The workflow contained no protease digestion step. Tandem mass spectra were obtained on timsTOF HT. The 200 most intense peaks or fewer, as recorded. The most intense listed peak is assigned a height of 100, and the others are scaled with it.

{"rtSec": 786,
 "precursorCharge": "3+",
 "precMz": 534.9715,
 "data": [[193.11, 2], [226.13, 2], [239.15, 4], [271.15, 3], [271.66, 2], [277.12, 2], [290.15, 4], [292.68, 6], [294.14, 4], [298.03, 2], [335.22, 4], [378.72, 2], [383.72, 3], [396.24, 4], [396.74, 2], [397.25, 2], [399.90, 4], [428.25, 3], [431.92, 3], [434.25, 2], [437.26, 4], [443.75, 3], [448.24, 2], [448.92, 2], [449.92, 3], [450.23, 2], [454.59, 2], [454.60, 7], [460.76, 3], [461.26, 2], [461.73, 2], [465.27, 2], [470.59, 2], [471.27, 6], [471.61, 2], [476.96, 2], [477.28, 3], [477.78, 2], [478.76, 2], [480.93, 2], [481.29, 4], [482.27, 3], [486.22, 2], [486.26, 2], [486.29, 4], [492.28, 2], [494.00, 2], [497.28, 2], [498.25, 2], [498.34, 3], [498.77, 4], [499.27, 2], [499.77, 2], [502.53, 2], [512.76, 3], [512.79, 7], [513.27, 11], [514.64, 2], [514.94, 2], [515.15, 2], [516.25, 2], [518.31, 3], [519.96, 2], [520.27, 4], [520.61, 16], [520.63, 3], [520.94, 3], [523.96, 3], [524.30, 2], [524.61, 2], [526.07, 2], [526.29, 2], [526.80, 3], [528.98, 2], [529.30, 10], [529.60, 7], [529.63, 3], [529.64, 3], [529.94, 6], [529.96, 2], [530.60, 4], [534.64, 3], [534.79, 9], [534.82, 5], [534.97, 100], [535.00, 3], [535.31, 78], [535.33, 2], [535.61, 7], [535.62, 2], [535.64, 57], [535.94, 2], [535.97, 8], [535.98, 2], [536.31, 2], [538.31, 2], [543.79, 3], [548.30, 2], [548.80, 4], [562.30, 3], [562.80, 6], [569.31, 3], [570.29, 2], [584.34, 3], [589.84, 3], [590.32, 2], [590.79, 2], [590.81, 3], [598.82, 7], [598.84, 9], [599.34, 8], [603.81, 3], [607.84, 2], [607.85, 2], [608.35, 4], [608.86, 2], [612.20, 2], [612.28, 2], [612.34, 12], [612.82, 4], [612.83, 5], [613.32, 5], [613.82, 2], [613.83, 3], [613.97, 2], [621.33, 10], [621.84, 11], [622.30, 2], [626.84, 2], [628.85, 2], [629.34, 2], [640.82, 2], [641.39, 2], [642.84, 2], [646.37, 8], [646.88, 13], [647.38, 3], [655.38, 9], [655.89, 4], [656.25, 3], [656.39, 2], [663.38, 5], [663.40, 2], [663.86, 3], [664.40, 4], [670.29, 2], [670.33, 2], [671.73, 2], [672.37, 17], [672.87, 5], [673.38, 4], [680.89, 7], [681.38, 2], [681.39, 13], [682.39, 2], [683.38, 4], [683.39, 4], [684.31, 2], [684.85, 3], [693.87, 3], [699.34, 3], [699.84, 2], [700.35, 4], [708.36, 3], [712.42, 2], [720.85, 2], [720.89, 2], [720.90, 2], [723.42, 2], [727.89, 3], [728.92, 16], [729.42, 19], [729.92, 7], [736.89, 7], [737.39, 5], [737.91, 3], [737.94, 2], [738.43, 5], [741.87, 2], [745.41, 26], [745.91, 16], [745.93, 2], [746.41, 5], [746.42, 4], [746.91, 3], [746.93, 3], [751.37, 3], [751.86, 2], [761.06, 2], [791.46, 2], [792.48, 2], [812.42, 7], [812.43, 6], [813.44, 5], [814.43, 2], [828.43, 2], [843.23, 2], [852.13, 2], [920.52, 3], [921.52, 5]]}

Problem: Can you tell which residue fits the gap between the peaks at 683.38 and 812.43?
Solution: The separation is 129.05, consistent with glutamate (E) at residue mass 129.04.

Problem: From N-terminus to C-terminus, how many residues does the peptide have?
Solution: 13 residues in total.

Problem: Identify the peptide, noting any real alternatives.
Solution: LENRVAEKQKLFQ (confident)

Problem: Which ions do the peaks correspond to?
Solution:
294.14: y(2)
663.38: y(5)
791.46: y(6)
396.24: y(6)++
920.52: y(7)
460.76: y(7)++
680.89: y(11)++
745.41: y(12)++
497.28: y(12)+++
513.27: b(4)
612.34: b(5)
683.38: b(6)
812.43: b(7)
598.84: b(10)++
655.38: b(11)++
728.92: b(12)++
277.12: y(2)-NH3
672.37: y(11)-NH3++
736.89: y(12)-NH3++
589.84: b(10)-H2O++
590.32: b(10)-NH3++
646.37: b(11)-H2O++
646.88: b(11)-NH3++
529.30: precursor-NH3+++
534.97: precursor+++
498.34: internal KQKL
396.74: y(6)++ isotope
397.25: y(6)++ 2nd isotope
529.64: precursor-NH3+++ isotope
535.31: precursor+++ isotope
599.34: b(10)++ isotope
647.38: b(11)-NH3++ isotope
655.89: b(11)++ isotope
656.39: b(11)++ 2nd isotope
672.87: y(11)-NH3++ isotope
729.42: b(12)++ isotope
729.92: b(12)++ 2nd isotope
737.39: y(12)-NH3++ isotope
745.91: y(12)++ isotope
746.41: y(12)++ 2nd isotope
746.91: y(12)++ 3rd isotope
813.44: b(7) isotope